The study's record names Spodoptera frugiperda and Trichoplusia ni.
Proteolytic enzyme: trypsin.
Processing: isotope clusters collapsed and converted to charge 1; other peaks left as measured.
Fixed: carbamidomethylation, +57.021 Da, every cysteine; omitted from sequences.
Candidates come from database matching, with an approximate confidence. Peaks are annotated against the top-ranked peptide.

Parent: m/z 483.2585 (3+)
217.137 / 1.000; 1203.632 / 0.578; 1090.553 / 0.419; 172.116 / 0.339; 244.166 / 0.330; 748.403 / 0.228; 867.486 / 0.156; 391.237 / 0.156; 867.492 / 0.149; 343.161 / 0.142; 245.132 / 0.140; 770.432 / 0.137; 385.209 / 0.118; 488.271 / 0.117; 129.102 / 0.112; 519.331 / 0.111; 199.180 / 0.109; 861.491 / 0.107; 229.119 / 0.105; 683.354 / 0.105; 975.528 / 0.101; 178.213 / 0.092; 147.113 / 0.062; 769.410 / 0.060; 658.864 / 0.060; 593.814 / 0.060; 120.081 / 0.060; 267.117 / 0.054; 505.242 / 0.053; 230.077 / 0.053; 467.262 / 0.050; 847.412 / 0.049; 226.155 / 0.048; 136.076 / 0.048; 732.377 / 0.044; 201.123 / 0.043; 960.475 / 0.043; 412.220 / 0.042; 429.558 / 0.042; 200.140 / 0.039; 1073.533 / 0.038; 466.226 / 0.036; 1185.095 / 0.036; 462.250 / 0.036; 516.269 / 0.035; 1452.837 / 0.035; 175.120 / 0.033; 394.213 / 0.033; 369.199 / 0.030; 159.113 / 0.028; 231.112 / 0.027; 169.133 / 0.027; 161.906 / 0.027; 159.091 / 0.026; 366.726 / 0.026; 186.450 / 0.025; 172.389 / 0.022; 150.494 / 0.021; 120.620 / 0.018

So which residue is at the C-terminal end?
Lysine (K).

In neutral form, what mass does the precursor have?
Mass (neutral) 1446.754 Da, computed as (m/z − 1.00728) × 3.

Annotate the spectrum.
147.113: y(1) +K
244.166: y(2) +P
391.237: y(3) +F
519.331: y(4) +K
748.403: y(6) +ND
861.491: y(7) +L
975.528: y(8) +N
488.271: y(8)++
1090.553: y(9) +D
1203.632: y(10) +L
658.864: y(11)++ +I
245.132: b(2) +MI
129.102: y(1)-H2O
226.155: y(2)-H2O
1073.533: y(9)-NH3
593.814: y(10)-NH3++
683.354: b(6)-NH3
217.137: a(2)
201.123: LD-CO internal
229.119: LD internal
230.077: DN internal
343.161: LDN internal
505.242: NDKF internal
120.081: Imm-F

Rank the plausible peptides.
MILDNLNDKFPK (firm, 99%)